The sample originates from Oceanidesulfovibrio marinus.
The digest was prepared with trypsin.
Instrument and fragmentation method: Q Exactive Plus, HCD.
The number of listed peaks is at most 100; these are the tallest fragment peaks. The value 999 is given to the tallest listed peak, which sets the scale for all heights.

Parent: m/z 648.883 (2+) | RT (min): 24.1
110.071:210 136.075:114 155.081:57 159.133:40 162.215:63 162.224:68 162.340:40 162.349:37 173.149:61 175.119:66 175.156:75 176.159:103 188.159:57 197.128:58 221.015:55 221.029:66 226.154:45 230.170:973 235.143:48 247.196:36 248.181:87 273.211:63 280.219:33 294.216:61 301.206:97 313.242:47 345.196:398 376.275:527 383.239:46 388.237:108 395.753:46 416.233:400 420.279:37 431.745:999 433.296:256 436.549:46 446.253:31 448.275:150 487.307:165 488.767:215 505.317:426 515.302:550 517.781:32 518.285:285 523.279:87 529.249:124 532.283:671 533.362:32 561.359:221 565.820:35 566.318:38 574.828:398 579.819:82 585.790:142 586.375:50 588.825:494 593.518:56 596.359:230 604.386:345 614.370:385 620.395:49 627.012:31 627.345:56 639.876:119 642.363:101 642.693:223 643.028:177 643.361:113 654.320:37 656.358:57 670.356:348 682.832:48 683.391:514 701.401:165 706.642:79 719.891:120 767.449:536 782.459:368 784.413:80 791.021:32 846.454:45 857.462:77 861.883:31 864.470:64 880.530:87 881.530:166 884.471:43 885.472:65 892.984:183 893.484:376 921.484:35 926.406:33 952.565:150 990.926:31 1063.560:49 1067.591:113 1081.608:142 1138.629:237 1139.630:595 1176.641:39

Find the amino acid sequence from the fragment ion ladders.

The precursor's neutral mass is 1295.751 Da, given m/z 648.883 and charge 2+.

The y series is read from the C-terminus and starts from water plus a proton (19.018):
y1 376.275: +357.257 = K(+229.16)
y2 433.296: +57.021 = G
y3 596.359: +163.063 = Y
y4 683.391: +87.032 = S
y5 782.459: +99.068 = V
y6 881.530: +99.071 = V
y7 952.565: +71.035 = A
MH+ - last y ion: 344.19 = D with the terminal +229.16

b series, N-terminal residue first, counted from a proton (1.007):
b1 345.196: +344.189 = D with the terminal +229.16
b2 416.233: +71.037 = A
b3 515.302: +99.069 = V
b4 614.370: +99.068 = V
b5 701.401: +87.031 = S
b6 864.470: +163.069 = Y
b7 921.484: +57.014 = G
Spacing between the final b ion and MH+ minus water: 357.26 = K(+229.16)

So the match is [+229.1629]-DAVVSYGK[+229.1629], and its mass works out to 1295.749 Da.

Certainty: 0.99
Peak labels: 136.075 immonium Y, 230.170 intact tag, 345.196 b1+, 376.275 y1+, 388.237 a2+, 416.233 b2+, 433.296 y2+, 487.307 a3+, 515.302 b3+, 586.375 a4+, 596.359 y3+, 614.370 b4+, 639.876 precursor-H2O++, 683.391 y4+, 701.401 b5+, 782.459 y5+, 846.454 b6-H2O+, 864.470 b6+, 881.530 y6+, 921.484 b7+, 952.565 y7+
Likely interfering peptide: [+229.1629]-K[+229.1629]C[+57.0215]DNSIYVEK[+229.1629], 3+, precursor 648.37. Ions: 505.317 y2+, 604.386 y3+, 767.449 y4+, 880.530 y5+, 1063.560 b5+, 1081.608 y7+, 1176.641 b6+